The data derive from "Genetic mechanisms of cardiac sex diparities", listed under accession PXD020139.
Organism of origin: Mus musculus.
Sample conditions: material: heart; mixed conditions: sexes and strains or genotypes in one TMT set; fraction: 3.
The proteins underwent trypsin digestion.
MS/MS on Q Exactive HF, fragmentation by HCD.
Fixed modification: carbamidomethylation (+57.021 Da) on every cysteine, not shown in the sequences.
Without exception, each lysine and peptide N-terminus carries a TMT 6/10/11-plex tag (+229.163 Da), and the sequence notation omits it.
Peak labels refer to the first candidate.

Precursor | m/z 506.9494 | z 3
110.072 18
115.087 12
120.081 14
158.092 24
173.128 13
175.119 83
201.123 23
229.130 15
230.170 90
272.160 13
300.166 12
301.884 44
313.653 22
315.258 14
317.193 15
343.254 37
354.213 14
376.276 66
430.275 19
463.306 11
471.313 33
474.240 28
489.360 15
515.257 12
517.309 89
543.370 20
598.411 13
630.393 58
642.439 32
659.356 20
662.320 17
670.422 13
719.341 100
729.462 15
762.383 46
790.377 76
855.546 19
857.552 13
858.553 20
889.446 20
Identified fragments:
y1 +R 175.119
y3 +AA 317.193
y4 +L 430.275
y5 +S 517.309
y6 +L 630.393
y7 +V 729.462
b2 +ED 474.240
b4 +TS 662.320
b5 +G 719.341
b6 +A 790.377
b7 +V 889.446
y1-NH3 158.092
y2-NH3 229.130
y3-NH3 300.166
a6 762.383
internal LS-CO 173.128
internal LS 201.123
internal SLA 272.160
whole tag 230.170
Top hit: EDTSGAVLSLAAR
Assignment confidence: 0.99
Modified residues: only the fixed ones | Elemental formula: C61[13C]4H112N17[15N]O23